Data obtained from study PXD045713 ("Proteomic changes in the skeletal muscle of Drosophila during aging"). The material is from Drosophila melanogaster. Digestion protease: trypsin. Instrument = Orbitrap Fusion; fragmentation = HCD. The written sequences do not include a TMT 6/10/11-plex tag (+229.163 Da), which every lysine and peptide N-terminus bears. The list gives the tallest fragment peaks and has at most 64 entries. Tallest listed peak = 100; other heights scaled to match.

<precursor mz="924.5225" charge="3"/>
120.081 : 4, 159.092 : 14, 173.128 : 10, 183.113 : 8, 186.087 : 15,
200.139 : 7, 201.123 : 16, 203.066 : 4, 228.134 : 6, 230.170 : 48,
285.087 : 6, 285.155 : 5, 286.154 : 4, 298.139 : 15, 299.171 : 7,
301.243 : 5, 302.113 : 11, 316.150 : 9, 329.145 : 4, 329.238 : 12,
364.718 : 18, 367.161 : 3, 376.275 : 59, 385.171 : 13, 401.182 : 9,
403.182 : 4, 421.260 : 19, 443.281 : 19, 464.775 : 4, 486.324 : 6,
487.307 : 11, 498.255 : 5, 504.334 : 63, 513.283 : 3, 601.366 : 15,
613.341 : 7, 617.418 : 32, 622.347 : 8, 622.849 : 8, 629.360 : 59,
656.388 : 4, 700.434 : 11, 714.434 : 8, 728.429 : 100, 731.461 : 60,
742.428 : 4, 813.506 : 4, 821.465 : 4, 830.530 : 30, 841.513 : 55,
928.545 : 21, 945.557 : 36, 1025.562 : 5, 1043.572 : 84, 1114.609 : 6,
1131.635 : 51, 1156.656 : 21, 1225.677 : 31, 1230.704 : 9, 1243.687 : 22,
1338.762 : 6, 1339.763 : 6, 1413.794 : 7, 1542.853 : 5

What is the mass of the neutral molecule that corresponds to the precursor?
2770.546 Da, the result of (m/z minus 1.00728) times 3.

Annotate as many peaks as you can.
376.275 is y1 +K, 504.334 is y2 +Q, 617.418 is y3 +L, 731.461 is y4 +N, 830.530 is y5 +V, 945.557 is y6 +D, 1131.635 is y7 +W, 1230.704 is y8 +V, 329.238 is b1 +V, 443.281 is b2 +N, 629.360 is b3 +W, 728.429 is b4 +V, 841.513 is b5 +L, 928.545 is b6 +S, 1043.572 is b7 +D, 1156.656 is b8 +L, 1243.687 is b9 +S, 1413.794 is b11 +LG, 486.324 is y2-H2O, 487.307 is y2-NH3, 714.434 is y4-NH3, 813.506 is y5-NH3, 1114.609 is y7-NH3, 1025.562 is b7-H2O, 1225.677 is b9-H2O, 1338.762 is b10-H2O, 301.243 is a1, 601.366 is a3, 700.434 is a4, 173.128 is int LS-CO, 183.113 is int LS-H2O, 186.087 is int GQ, 200.139 is int QV-CO, 201.123 is int LS, 203.066 is int SD, 228.134 is int QV, 285.155 is int GQV, 286.154 is int WV, 298.139 is int LSD-H2O, 299.171 is int LGQ, 302.113 is int WD, 316.150 is int LSD, 329.145 is int DVN, 401.182 is int VWD, 403.182 is int SDLS, 513.283 is int NWVL, 159.092 is imm(W), 230.170 is tag ion, 1339.763 is b10-H2O isotope

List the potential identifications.
VNWVLSDLSLGQVWDVNLQK (0.99)

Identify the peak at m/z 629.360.
That's b3 at m/z 629.360, in other words the first 3 residues (VNW), charge 1+.